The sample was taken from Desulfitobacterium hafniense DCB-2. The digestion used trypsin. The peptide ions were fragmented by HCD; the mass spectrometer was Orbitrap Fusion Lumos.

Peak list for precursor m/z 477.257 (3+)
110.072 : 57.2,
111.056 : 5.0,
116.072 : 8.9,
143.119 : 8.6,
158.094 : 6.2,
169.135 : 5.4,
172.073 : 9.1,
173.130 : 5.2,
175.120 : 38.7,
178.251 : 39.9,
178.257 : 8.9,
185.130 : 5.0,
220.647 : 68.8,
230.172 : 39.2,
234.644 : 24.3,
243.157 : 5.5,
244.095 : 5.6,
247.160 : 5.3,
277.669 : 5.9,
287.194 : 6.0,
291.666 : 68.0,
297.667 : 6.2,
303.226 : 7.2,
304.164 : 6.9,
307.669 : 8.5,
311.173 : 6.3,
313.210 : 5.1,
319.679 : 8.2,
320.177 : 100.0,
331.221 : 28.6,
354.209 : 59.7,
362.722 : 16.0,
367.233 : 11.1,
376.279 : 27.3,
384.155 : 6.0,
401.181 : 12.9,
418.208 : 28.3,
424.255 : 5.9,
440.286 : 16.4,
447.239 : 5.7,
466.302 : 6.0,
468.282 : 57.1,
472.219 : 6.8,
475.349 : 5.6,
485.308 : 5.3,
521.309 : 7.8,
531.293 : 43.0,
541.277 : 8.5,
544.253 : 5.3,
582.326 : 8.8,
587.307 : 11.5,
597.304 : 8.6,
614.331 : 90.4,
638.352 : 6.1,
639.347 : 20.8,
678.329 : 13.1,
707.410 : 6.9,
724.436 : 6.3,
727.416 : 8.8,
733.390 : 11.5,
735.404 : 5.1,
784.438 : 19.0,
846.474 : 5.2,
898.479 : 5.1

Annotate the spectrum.
175.120 [y1 +R], 304.164 [y2 +E], 418.208 [y3 +N], 531.293 [y4 +L], 678.329 [y5 +M[Oxidation]], 331.221 [b1 +[TMT6plex]-T], 468.282 [b2 +H], 234.644 [b2++], 582.326 [b3 +N], 291.666 [b3++], 639.347 [b4 +G], 320.177 [b4++], 158.094 [y1-NH3], 401.181 [y3-NH3], 614.331 [y5-CH4SO], 727.416 [y6-CH4SO], 784.438 [y7-CH4SO], 898.479 [y8-CH4SO], 311.173 [b4-H2O++], 735.404 [b5-NH3], 303.226 [a1], 440.286 [a2], 172.073 [int(NG)], 244.095 [int(NE)], 110.072 [imm(H)], 230.172 [cleaved tag]

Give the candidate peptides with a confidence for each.
[TMT6plex]-THNGIM[Oxidation]LNER, probability 0.99

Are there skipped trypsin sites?
No site was missed.

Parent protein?
Transcriptional regulator, LysR family (Dhaf_3783, B8FRN9), residues 51 to 60.

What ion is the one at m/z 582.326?
mz=582.326; ion=b3; description=the first 3 residues (THN), charge 1+